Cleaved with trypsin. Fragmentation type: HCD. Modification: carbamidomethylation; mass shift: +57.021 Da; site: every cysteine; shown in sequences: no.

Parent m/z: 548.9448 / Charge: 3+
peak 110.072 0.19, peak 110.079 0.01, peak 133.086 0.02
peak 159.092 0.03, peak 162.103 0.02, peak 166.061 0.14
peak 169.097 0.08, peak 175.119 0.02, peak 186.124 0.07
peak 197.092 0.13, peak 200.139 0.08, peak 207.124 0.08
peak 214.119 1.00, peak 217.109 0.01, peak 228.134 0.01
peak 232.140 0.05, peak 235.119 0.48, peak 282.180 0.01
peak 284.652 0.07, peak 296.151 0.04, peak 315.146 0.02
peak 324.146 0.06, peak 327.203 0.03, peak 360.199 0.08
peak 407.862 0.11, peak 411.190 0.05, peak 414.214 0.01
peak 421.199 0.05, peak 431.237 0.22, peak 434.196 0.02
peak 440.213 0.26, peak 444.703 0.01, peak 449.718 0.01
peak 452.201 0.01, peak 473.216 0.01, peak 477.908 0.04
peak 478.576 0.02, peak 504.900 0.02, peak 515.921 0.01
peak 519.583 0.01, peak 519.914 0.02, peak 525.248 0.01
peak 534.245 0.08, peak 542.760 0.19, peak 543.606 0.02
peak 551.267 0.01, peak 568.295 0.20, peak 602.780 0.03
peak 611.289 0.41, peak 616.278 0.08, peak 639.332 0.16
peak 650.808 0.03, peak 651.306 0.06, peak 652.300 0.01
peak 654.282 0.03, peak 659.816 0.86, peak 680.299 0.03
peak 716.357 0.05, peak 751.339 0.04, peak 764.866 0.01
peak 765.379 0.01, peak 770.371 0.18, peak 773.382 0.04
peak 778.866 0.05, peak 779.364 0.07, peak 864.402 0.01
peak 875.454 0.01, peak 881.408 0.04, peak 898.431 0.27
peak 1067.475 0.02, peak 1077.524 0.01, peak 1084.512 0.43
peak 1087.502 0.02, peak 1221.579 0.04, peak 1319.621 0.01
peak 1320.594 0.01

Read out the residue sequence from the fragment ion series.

Precursor m/z = 548.9448, charge = 3+, neutral mass = 1643.813 Da.

y ladder from the C-terminus, baseline water + proton = 19.018:
y1 175.119: +156.101 = R
y2 232.140: +57.021 = G
y3 360.199: +128.059 = Q
y4 431.237: +71.038 = A
y5 568.295: +137.058 = H
y6 639.332: +71.037 = A
y7 770.371: +131.039 = M
y8 898.431: +128.060 = Q
y9 1084.512: +186.081 = W
y10 1221.579: +137.067 = H
Spacing between the final y ion and MH+: 423.24 = a gap (residues unknown)

For the b series, read from the N-terminus and start from a proton (1.007):
b2 214.119: +213.112 = a gap that fits G + R, or N + V (order open)
b3 327.203: +113.084 = L/I
b(n) 875.454: +548.251 = a gap (residues unknown)
b(n) 1077.524: +202.070 = a gap that fits A + M, or D + S (order open)

From b 327.203, y 1221.579 and the neutral mass: 97.05 = P

Putting the steps together: [213.112]LPHWQMAHAQGR. This is not a full sequence. Each L may be isoleucine.

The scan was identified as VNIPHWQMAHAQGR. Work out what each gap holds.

213.112: VN, 213.111 by calculation
The peptide's calculated mass is 1643.810 Da.

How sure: 99%
Labelled peaks: 214.119 = b2+; 659.816 = y11++; 235.119 = int(PH); 1084.512 = y9+; 611.289 = y10++; 898.431 = y8+; 440.213 = y11+++; 431.237 = y4+; 568.295 = y5+; 110.072 = imm(H); 542.760 = y9++; 770.371 = y7+; 639.332 = y6+; 197.092 = b2-NH3+; 207.124 = int(PH-CO); 200.139 = int(NI-CO); 360.199 = y3+; 534.245 = y9-NH3++; 284.652 = y5++; 186.124 = a2+; 324.146 = int(HW); 651.306 = y11-NH3++; 716.357 = y12++; 421.199 = int(PHW); 232.140 = y2+; 296.151 = int(HW-CO); 773.382 = y13++; 751.339 = int(PHWQMA); 881.408 = y8-NH3+; 477.908 = y12+++; 1221.579 = y10+; 159.092 = imm(W); 327.203 = b3+; 680.299 = int(PHWQM); 602.780 = y10-NH3++; 175.119 = y1+; 315.146 = int(WQ); 1067.475 = y9-NH3+; 228.134 = int(NI); 515.921 = y13+++; 1077.524 = b9+; 551.267 = y5-NH3+; 764.866 = y13-NH3++; 449.718 = y8++; 452.201 = int(HWQ); 414.214 = y4-NH3+; 875.454 = b7+